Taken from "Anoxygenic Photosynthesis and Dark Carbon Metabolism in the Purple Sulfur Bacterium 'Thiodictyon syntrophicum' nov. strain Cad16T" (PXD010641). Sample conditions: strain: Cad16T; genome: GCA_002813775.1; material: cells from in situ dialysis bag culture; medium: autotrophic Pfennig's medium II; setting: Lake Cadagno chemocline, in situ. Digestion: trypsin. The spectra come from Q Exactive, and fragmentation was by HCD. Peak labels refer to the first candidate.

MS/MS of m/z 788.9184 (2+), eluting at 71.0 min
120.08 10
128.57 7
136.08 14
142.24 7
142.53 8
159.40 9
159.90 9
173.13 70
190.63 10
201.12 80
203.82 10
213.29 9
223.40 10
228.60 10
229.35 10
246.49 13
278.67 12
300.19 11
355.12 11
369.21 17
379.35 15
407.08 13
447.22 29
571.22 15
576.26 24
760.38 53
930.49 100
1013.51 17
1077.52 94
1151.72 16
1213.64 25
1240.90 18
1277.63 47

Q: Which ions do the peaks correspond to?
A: {"y4": 447.22, "y5": 576.26, "y7": 760.38, "y9": 930.49, "y10": 1077.52, "y12": 1277.63, "b2": 201.12, "b3": 300.19, "y12-64": 1213.64, "b4-18": 369.21, "a2": 173.13}

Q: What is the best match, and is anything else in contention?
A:
- SLVSIM[Oxidation]GLAIEQGDK (prob. 0.99)

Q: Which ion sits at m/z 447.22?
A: The peak at m/z 447.22 is the ion y4, which here means the last 4 residues (QGDK), charge 1+.

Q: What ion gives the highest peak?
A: m/z: 930.49 | Ion: y9 | Description: the last 9 residues (GLAIEQGDK), charge 1+